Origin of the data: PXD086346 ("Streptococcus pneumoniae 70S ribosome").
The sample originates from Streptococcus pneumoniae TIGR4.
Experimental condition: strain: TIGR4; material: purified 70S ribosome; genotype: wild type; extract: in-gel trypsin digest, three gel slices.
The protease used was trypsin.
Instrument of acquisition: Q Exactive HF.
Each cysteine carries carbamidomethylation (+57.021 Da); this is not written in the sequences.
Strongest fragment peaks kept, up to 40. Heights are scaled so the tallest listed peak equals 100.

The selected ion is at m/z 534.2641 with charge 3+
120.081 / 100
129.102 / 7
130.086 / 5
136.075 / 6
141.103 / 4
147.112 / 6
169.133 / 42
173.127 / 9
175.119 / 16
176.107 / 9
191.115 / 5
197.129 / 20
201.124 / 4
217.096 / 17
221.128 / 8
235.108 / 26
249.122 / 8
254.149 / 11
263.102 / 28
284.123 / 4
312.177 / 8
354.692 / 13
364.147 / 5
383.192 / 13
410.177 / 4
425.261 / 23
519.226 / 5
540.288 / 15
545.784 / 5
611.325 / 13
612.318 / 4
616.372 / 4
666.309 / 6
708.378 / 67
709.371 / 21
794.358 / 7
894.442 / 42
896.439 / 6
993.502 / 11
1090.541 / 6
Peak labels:
- imm(F), 120.081
- internal-PV-CO, 169.133
- y1, 175.119
- internal-PV, 197.129
- internal-FT-CO, 221.128
- a2, 235.108
- internal-FT, 249.122
- internal-PVG, 254.149
- b2, 263.102
- internal-GEP, 284.123
- y2, 312.177
- y6++, 354.692
- internal-DFT, 364.147
- internal-PVGE, 383.192
- y3, 425.261
- y4, 540.288
- y10++, 545.784
- y5, 611.325
- y6, 708.378
- y8, 894.442
- y9, 993.502
Interpretation: FDFTPVGEPADLHR
Conf.: almost certain, 99%
Theoretical neutral mass: 1599.7682 Da; Precursor mass error: +1.4 ppm; Explained intensity: 78%; Cleavages seen: 10 of 13; From protein: Ribonuclease J (rnj, A0A0H2UN05); Residues: 168-181; Measured neutral mass: 1599.770 Da; Stretches of unproven order: F1-D2, F3-T4, G7-E8